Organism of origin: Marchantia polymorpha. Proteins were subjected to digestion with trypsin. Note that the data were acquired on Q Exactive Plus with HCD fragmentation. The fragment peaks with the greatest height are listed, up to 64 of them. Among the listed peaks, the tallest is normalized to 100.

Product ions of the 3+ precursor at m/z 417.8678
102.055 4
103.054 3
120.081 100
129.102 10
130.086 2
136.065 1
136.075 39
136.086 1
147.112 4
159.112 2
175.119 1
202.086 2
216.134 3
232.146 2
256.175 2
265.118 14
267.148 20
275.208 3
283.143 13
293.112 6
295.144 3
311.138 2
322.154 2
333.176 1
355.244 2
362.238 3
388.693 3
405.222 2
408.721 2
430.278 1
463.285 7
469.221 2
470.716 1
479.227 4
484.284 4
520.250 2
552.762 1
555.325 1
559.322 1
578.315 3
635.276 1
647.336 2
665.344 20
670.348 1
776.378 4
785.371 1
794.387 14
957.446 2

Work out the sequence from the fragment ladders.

With a charge of 3+, the precursor at m/z 417.8678 amounts to 1250.582 Da as a neutral molecule.

y series, C-terminal end first, starting from the mass of water plus a proton (19.018):
y1 147.112: +128.094 = K
y2 275.208: +128.096 = K
y3 362.238: +87.030 = S
y4 463.285: +101.047 = T
y5 578.315: +115.030 = D
y6 665.344: +87.029 = S
y7 794.387: +129.043 = E
y8 957.446: +163.059 = Y
From the end of the y ladder to the whole peptide (MH+): 294.14 = maybe F + F

Result: <gap 294.14>YESDTSKK, incomplete where a mass is shown.

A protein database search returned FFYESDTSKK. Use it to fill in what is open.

Gap 294.14 -> FF (294.137)
Peptide mass: 1250.582 Da (calculated).

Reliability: secure, 99%
Peak identities: 102.055 imm. E; 120.081 imm. F; 129.102 y1-H2O; 130.086 y1-NH3; 136.075 imm. Y; 147.112 y1; 216.134 int SK; 232.146 y4++; 265.118 int YE-CO; 267.148 a2; 275.208 y2; 283.143 int FY-CO; 293.112 int YE; 295.144 b2; 311.138 int FY; 333.176 y6++; 362.238 y3; 388.693 y7-H2O++; 463.285 y4; 470.716 y8-NH3++; 479.227 y8++; 552.762 y9++; 578.315 y5; 647.336 y6-H2O; 665.344 y6; 776.378 y7-H2O; 794.387 y7; 957.446 y8
Likely interfering peptide: RVVEADDFM[Oxidation]R/3 at m/z 418.54, with 175.119 y1; 256.175 b2; 322.154 y2; 355.244 b3; 469.221 y3; 484.284 b4; 555.325 b5; 670.348 b6; 785.371 b7